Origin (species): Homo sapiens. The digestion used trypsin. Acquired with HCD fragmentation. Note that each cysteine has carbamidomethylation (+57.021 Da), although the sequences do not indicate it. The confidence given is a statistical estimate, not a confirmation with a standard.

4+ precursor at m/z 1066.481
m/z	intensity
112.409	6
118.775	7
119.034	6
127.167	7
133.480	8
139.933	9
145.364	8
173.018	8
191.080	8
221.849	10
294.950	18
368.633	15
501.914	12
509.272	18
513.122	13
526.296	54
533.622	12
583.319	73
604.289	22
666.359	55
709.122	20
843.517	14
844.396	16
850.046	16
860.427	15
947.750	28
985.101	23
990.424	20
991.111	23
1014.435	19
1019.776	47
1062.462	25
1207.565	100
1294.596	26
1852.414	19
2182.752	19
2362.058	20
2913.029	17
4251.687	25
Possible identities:
1. (pyro)-QPHGGQQKPSYGSGYQSHQGQQQSYNQSPYSNYGPPQGK (60%)
2. anything else (40%)
Precursor neutral mass: 4261.895 Da
Assignments: 1207.565: y11, 583.319: y6, 526.296: y5, 947.750: b26+++, 1294.596: y12, 604.289: y11++, 990.424: b27+++, 509.272: y5-NH3, 844.396: b8, 860.427: y8, 191.080: b2-H2O